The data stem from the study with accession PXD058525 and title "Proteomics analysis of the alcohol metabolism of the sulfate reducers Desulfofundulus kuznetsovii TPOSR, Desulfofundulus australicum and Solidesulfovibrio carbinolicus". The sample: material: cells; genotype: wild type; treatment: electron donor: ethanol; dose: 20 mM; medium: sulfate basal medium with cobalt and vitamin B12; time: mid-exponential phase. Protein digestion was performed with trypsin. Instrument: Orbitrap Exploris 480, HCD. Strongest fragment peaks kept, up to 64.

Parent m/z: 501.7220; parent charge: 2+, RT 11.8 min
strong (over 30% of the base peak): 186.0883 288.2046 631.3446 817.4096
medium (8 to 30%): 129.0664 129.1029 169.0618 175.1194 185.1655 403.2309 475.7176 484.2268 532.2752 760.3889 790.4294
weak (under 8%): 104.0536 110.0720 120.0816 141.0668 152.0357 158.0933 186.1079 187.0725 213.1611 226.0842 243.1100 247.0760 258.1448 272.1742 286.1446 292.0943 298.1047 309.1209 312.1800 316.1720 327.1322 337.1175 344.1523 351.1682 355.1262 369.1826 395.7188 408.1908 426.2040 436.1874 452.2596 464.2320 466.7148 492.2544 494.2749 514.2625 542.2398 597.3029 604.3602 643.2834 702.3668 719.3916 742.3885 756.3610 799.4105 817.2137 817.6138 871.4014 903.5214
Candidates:
1) MDLTDDHR (confidence 0.85)
Molecular formula: C39H63N13O16S
Theoretical neutral mass: 1001.4236 Da
Matched intensity: 8%
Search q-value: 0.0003
Protein: Esterase (C3Y92_13065, A0A4P6HM56)
Precursor neutral mass: 1001.429 Da
Termini: one end was not made by the enzyme
Marked peaks: 175.1194 = y1, 643.2834 = y5, 312.1800 = y2, 104.0536 = immonium M, 158.0933 = y1-NH3, 871.4014 = y7, 110.0720 = immonium H, 756.3610 = y6, 247.0760 = b2, 542.2398 = y4